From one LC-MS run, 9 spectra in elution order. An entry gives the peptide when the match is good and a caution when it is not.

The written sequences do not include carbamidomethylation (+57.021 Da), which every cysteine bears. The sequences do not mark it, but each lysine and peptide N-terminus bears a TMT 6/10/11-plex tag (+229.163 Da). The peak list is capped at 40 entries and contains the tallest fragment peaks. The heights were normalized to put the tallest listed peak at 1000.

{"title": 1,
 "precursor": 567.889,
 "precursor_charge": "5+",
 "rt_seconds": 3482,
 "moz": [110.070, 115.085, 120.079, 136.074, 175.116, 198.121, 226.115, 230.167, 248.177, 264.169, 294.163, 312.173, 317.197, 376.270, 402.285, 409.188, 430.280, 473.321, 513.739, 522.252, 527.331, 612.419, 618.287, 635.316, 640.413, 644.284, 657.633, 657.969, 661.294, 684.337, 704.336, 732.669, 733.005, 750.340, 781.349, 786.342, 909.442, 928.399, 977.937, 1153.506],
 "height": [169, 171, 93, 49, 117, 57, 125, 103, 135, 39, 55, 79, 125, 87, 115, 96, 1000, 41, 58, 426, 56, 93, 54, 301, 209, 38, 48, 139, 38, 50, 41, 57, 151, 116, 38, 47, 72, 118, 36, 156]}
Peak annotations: 175.116 (y1); 635.316 (y5); 750.340 (y6); 522.252 (y8^2); 644.284 (y10^2); 657.633 (y16^3); 732.669 (y18^3); 317.197 (b1); 430.280 (b2); 527.331 (b3); 640.413 (b4); 618.287 (y5-NH3); 513.739 (y8-NH3^2); 402.285 (a2); 612.419 (a4); 198.121 (PQ-CO internal); 226.115 (PQ internal); 294.163 (HR internal); 409.188 (DHR internal); 684.337 (PFRPAD internal); 110.070 (H immonium); 120.079 (F immonium); 230.167 (whole tag)
First choice: SIPIPQPFRPADEDHRN[Deamidated]QFGQR, probability 85%
Calculated mass: 2834.4415 Da
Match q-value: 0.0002
From protein: Serine/threonine-protein kinase B-raf (Braf, P28028)

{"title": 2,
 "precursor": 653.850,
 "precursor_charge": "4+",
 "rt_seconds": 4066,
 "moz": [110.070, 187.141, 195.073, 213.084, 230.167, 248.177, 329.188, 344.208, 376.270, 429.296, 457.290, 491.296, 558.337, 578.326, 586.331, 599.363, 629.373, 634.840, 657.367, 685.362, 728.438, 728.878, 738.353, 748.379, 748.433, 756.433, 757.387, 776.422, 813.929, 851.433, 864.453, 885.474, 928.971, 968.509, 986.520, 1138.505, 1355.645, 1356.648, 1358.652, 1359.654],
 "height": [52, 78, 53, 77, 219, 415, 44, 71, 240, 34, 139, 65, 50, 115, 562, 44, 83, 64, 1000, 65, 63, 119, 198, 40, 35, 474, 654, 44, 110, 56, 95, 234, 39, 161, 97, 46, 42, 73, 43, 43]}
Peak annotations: 376.270 (y1); 491.296 (y2); 578.326 (y3); 657.367 (b4); 756.433 (b5); 885.474 (b6); 629.373 (a4); 728.438 (a5); 230.167 (whole tag)
First choice: DQALVEIN[Deamidated]IAVLYSFQSDK, probability 70% or DQALVEINIAVLYSFQ[Deamidated]SDK, probability 10%
From protein: Nitric oxide synthase 1 (Nos1, Q9Z0J4)

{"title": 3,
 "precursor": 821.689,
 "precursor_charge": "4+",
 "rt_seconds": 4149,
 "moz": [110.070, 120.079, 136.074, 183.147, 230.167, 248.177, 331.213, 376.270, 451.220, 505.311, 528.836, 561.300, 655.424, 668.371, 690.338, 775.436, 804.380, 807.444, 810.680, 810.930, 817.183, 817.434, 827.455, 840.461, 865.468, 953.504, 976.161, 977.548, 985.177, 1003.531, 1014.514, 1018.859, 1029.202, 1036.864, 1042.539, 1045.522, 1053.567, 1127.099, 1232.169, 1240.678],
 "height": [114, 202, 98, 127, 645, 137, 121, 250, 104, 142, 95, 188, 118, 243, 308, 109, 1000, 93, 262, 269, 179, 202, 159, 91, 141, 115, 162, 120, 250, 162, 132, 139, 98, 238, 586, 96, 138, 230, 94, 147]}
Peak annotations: 376.270 (y1); 505.311 (y2); 668.371 (y3); 775.436 (y11^2); 331.213 (b1); 561.300 (b3); 690.338 (b4); 804.380 (b5); 1014.514 (b7); 807.444 (y4-NH3); 977.548 (y6-NH3); 1003.531 (y15-NH3^2); 817.183 (precursor-NH3^4); 120.079 (F immonium); 136.074 (Y immonium); 230.167 (whole tag); 817.434 (precursor-NH3^4 13C)
First choice: TTEENPIFVTSREQLNTVGLRYEK isolated at M+1, probability 20% or TTEENPIFVTSREQLN[Deamidated]TVGLRYEK, probability 10%

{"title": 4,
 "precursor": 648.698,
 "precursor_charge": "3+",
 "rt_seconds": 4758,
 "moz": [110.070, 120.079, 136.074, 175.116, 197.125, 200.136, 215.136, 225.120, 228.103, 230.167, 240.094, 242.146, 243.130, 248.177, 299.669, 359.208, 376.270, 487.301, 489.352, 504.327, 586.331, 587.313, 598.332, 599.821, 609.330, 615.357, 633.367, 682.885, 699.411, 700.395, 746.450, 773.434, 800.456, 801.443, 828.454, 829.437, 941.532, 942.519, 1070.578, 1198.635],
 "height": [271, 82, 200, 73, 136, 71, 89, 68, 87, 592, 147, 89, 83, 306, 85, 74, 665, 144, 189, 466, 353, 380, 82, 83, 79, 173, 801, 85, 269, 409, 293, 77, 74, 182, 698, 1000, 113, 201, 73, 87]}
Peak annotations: 376.270 (y1); 504.327 (y2); 633.367 (y3); 746.450 (y4); 359.208 (b1); 587.313 (b3); 700.395 (b4); 829.437 (b5); 942.519 (b6); 1070.578 (b7); 1198.635 (b8); 487.301 (y2-NH3); 615.357 (y3-H2O); 801.443 (a5); 215.136 (EL-CO internal); 225.120 (EL-H2O internal); 242.146 (LQ internal); 243.130 (EL internal); 230.167 (whole tag)
First choice: Q[Deamidated]VELELQQIEQK, probability 98%
Calculated mass: 1943.0981 Da
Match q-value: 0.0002
From protein: Vacuolar protein sorting-associated protein 52 homolog (Vps52, Q8C754)

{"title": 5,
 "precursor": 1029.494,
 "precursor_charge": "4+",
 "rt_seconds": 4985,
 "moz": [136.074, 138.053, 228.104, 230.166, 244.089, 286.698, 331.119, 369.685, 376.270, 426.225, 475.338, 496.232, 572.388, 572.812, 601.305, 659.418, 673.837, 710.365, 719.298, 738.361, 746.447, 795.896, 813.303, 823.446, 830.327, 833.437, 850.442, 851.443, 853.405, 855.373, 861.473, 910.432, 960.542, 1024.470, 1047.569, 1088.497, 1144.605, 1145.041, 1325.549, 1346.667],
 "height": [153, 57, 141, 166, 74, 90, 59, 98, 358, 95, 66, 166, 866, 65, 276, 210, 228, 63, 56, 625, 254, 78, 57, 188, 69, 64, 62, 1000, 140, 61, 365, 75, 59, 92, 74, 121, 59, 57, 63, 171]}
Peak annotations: 376.270 (y1); 475.338 (y2); 572.388 (y3); 286.698 (y3^2); 659.418 (y4); 746.447 (y5); 861.473 (y6); 960.542 (y7); 1047.569 (y8); 601.305 (b4); 738.361 (b5); 369.685 (b5^2); 851.443 (b6); 426.225 (b6^2); 1144.605 (b9); 572.812 (b9^2); 1346.667 (b11); 673.837 (b11^2); 795.896 (b13^2); 853.405 (b14^2); 910.432 (b15^2); 1024.470 (b17^2); 1088.497 (b18^2); 1145.041 (b19^2); 833.437 (b6-H2O); 710.365 (a5); 823.446 (a6); 244.089 (DQ internal); 331.119 (DQS internal); 496.232 (PPVSD internal); 136.074 (Y immonium); 230.166 (whole tag)
First choice: AQGDHLPPVSDPFDNNNQIAYVDQSDSVDSSPVK isolated at M+1, probability 98%
Calculated mass: 4112.9969 Da
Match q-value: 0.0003
From protein: ubiquitinyl hydrolase 1 (Usp31, E9Q6Y8)

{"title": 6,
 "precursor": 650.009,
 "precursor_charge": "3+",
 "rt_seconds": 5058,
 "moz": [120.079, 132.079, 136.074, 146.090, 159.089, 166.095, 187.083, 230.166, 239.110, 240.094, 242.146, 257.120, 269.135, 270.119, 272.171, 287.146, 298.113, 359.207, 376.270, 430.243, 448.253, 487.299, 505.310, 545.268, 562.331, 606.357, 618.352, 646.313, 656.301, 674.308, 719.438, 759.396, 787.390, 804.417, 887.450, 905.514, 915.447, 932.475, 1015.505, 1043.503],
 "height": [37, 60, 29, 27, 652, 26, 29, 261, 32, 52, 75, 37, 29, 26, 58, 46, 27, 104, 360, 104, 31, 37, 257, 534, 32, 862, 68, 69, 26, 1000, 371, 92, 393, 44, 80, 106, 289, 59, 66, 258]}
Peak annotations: 376.270 (y1); 505.310 (y2); 606.357 (y3); 719.438 (y4); 905.514 (y5); 359.207 (b1); 430.243 (b2); 545.268 (b3); 674.308 (b4); 787.390 (b5); 915.447 (b6); 1043.503 (b7); 487.299 (y2-H2O); 656.301 (b4-H2O); 646.313 (a4); 759.396 (a5); 887.450 (a6); 1015.505 (a7); 242.146 (LQ internal); 257.120 (QQ internal); 159.089 (W immonium); 230.166 (whole tag)
First choice: EAN[Deamidated]ELQQWITEK, probability 99%
Calculated mass: 1947.0355 Da
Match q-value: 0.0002
From protein: Spectrin alpha chain, non-erythrocytic 1 (Sptan1, P16546)

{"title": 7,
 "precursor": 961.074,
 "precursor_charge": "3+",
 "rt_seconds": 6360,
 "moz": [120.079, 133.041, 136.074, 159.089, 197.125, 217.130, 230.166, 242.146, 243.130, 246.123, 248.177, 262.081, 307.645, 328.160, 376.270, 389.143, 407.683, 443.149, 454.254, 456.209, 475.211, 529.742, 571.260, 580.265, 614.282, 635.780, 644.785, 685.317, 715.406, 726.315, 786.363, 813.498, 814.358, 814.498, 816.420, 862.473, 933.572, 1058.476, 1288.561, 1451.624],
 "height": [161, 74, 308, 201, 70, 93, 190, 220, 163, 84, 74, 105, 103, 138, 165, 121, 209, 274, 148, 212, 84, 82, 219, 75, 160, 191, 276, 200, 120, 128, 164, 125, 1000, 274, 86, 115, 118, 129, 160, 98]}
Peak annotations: 454.254 (b2); 614.282 (b3); 307.645 (b3^2); 685.317 (b4); 814.358 (b5); 407.683 (b5^2); 456.209 (b6^2); 1058.476 (b7); 529.742 (b7^2); 580.265 (b8^2); 1288.561 (b9); 644.785 (b9^2); 1451.624 (b10); 726.315 (b10^2); 242.146 (y2-H2O); 243.130 (y2-NH3); 571.260 (b8-H2O^2); 635.780 (b9-H2O^2); 786.363 (a5); 262.081 (TC internal); 389.143 (CLD internal); 475.211 (EPFT internal); 120.079 (F immonium); 133.041 (C(cam) immonium); 136.074 (Y immonium); 159.089 (W immonium); 230.166 (whole tag)
First choice: SHCAEPFTEYWTCLDYSNMQL, probability 90%
Calculated mass: 2880.2396 Da
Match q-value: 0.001
From protein: NADH dehydrogenase [ubiquinone] 1 alpha subcomplex subunit 8 (Ndufa8, Q9DCJ5)

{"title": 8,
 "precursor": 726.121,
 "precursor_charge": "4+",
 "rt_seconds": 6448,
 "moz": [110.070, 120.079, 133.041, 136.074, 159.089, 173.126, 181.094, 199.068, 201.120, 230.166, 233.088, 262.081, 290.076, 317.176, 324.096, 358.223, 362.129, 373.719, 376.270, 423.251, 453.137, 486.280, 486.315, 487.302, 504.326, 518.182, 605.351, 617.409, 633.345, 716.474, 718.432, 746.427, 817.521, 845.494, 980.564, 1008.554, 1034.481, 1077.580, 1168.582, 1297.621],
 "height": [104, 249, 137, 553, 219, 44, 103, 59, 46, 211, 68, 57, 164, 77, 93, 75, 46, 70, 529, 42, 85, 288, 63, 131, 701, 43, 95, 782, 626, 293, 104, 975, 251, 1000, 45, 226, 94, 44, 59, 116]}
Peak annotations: 376.270 (y1); 504.326 (y2); 617.409 (y3); 716.474 (y4); 817.521 (y5); 358.223 (b1); 486.280 (b2); 633.345 (b3); 746.427 (b4); 845.494 (b5); 1008.554 (b6); 1168.582 (b7); 1297.621 (b8); 486.315 (y2-H2O); 487.302 (y2-NH3); 605.351 (a3); 718.432 (a4); 980.564 (a6); 173.126 (TV-CO internal); 201.120 (TV internal); 262.081 (CE-CO internal); 290.076 (CE internal); 324.096 (YC internal); 453.137 (YCE internal); 518.182 (CEID internal); 120.079 (F immonium); 133.041 (C(cam) immonium); 136.074 (Y immonium); 159.089 (W immonium); 230.166 (whole tag)
First choice: QQFLVYCEIDGSGNGWTVLQK isolated at M+1, probability 70% or QQFLVYCEIDGSGN[Deamidated]GWTVLQK, probability 20%
A deamidated peptide is hard to tell from a heavier isotope of the unmodified one.
From protein: Fibrinogen gamma chain (Fgg, Q8VCM7)

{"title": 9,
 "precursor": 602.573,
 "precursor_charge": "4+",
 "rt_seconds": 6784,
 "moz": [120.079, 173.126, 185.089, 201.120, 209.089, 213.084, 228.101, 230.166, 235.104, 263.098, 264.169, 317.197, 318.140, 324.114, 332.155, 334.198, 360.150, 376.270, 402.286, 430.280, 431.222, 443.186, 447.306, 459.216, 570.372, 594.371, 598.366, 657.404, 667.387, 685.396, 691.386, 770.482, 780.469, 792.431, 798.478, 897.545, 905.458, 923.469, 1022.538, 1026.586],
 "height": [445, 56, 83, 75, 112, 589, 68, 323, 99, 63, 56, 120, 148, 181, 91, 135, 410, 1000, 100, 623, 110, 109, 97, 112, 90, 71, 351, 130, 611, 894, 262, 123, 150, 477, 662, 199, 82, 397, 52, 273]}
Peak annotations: 376.270 (y1); 447.306 (y2); 594.371 (y3); 691.386 (y4); 792.431 (y5); 923.469 (y6); 1022.538 (y7); 905.458 (y14^2); 317.197 (b1); 430.280 (b2); 598.366 (b4); 685.396 (b5); 798.478 (b6); 897.545 (b7); 1026.586 (b8); 667.387 (b5-H2O); 780.469 (b6-H2O); 402.286 (a2); 570.372 (a4); 657.404 (a5); 770.482 (a6); 173.126 (SL-CO internal); 185.089 (PD-CO internal); 201.120 (SL internal); 213.084 (PD internal); 235.104 (DF-CO internal); 263.098 (DF internal); 332.155 (VMT internal); 360.150 (PDF internal); 459.216 (PDFV internal); 120.079 (F immonium); 230.166 (whole tag)
First choice: SLPASLVEPDFVMTD[Dehydrated]FAK, probability 85% or SLPASLVEPDFVMT[Dehydrated]DFAK, probability 5%
Same sequence; the site is what is uncertain.
Calculated mass: 2406.2911 Da
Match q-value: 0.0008
From protein: Ubiquitin-like modifier-activating enzyme 1 (Uba1, Q02053)

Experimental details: Species sampled: Mus musculus. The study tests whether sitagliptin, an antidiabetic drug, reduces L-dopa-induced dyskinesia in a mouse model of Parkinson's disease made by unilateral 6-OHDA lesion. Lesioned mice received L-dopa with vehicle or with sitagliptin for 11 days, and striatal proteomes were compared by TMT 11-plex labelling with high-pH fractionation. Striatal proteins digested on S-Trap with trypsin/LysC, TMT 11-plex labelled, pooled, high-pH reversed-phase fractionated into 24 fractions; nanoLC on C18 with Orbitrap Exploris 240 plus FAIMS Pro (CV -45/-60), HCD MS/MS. Conditions of this sample: run type: fraction series; material: striatum; mixed conditions: vehicle + L-dopa and sitagliptin + L-dopa; fraction: fraction 07. Enzyme used for proteolysis: trypsin. Which instrument and fragmentation? Orbitrap Exploris 240 and HCD.